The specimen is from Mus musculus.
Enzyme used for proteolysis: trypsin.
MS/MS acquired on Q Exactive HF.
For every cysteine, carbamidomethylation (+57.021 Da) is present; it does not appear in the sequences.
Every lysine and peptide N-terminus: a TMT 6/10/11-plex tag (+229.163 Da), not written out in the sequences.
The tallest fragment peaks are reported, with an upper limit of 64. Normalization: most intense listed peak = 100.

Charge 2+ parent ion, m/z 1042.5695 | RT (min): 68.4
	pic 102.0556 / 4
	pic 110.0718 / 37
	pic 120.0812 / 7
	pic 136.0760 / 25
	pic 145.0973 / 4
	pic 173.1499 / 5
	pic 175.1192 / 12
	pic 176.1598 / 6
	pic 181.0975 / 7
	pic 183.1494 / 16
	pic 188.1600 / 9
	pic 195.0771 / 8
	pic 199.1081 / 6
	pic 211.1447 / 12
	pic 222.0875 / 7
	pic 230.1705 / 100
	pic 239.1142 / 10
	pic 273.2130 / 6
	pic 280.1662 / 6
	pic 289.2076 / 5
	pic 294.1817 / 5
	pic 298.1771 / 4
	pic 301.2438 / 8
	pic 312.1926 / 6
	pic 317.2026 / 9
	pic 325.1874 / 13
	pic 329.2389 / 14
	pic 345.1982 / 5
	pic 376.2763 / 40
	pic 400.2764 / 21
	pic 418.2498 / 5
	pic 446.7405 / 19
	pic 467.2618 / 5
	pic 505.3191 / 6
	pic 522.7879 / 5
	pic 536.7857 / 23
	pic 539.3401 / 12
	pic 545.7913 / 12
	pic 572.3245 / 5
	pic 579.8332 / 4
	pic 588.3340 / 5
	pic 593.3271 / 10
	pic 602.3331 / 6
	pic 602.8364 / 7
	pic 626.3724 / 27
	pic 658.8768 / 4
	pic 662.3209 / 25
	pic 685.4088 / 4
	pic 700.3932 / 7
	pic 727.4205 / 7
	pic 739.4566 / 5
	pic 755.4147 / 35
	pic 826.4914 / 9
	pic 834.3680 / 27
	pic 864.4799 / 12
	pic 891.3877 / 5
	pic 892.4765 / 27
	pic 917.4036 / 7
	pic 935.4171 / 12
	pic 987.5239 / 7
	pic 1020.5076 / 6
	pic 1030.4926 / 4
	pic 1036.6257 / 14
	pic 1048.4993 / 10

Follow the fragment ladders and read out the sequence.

A precursor at m/z 1042.5695 with charge 2+ means a neutral mass of 2083.124 Da.

Reading from the C-terminal end, the y series starts at water plus a proton (19.018):
y1 376.2763: +357.2585 = K(+229.16)
y2 539.3401: +163.0638 = Y
y3 626.3724: +87.0323 = S
y4 739.4566: +113.0842 = L/I
y5 826.4914: +87.0348 = S
y7 1036.6257: +210.1343 = a gap that fits L/I + P (order open)
Step from the final y ion to the whole peptide (MH+): 1047.51 = an unresolved gap

b series, N-terminal end first, starting from the mass of a proton (1.007):
b1 317.2026: +316.1953 = S with the terminal +229.16
b2 418.2498: +101.0472 = T
b4 662.3209: +244.0711 = a gap that fits D + E, or M(+15.99) + P (order open)
b6 834.3680: +172.0471 = a gap that fits D + G (order open)
b7 935.4171: +101.0491 = T
b8 1048.4993: +113.0822 = L/I

Together the steps give ST{244.0711}{172.0471}TL{210.1343}SLSYK, with each open stretch written as its mass. Leu and Ile weigh the same, so both are written L.

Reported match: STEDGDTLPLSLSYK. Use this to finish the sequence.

Gap 244.0711 -> ED (244.070)
Gap 172.0471 -> GD (172.048)
Gap 210.1343 -> PL (210.137)
Calculated mass 2083.109 Da; observed 2083.124 Da.

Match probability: 0.99
Explained peaks:
y1	376.2763
y2	539.3401
y3	626.3724
y4	739.4566
y5	826.4914
y7	1036.6257
b1	317.2026
b2	418.2498
b4	662.3209
b6	834.3680
b7	935.4171
b8	1048.4993
b7-18	917.4036
b8-18	1030.4926
a1	289.2076
a8	1020.5076
internal-PLS-18	280.1662
internal-TLP-18	294.1817
internal-PLS	298.1771
internal-TLP	312.1926
imm(E)	102.0556
imm(Y)	136.0760
intact tag	230.1705